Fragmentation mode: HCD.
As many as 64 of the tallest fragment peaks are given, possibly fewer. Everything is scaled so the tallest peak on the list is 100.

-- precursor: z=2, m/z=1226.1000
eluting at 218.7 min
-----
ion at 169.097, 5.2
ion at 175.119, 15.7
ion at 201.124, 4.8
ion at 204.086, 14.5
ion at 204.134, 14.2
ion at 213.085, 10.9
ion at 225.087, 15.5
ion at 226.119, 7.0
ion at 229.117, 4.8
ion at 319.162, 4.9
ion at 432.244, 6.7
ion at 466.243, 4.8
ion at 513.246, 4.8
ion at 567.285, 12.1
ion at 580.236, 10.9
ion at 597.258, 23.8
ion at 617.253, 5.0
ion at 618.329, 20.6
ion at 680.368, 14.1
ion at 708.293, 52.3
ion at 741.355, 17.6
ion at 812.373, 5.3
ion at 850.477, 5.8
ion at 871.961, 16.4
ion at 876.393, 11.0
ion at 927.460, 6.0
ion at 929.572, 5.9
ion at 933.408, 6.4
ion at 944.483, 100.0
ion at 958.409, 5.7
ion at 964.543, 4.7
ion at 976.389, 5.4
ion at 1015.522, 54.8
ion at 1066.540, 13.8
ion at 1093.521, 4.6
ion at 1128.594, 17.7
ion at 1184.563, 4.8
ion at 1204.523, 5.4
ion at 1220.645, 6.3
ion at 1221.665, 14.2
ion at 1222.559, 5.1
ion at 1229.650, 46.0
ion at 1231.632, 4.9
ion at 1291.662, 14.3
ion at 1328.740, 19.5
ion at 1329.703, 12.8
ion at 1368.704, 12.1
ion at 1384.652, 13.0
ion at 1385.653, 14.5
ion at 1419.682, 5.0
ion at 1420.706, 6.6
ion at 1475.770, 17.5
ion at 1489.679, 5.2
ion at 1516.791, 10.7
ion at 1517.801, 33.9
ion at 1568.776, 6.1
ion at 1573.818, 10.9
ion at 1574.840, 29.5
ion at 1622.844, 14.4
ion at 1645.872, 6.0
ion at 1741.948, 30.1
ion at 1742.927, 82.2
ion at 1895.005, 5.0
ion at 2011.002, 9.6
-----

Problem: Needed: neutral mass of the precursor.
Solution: The calculation (m/z − 1.00728) × 2 returns 2450.185 Da.

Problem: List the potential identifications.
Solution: AGPDTN[Deamidated]GSQFFVTLAPTQWLDGK (prob. 90%)

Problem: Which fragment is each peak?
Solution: 204.134 [y2], 319.162 [y3], 432.244 [y4], 618.329 [y5], 944.483 [y8], 1015.522 [y9], 1128.594 [y10], 1229.650 [y11], 1328.740 [y12], 1475.770 [y13], 1622.844 [y14], 1895.005 [y17], 226.119 [b3], 976.389 [b10], 1222.559 [b12], 927.460 [y8-NH3], 1204.523 [b12-H2O], 1489.679 [b15-H2O], 513.246 [internal-PTQW], 741.355 [internal-PTQWLD]

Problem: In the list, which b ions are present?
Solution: b3, b10 and b12.

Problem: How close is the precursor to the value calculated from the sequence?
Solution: Expected m/z 1226.0950; deviation +4.1 ppm.

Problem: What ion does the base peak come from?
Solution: m/z 944.483 is assigned as y8, that is, the last 8 residues (PTQWLDGK), charge 1+.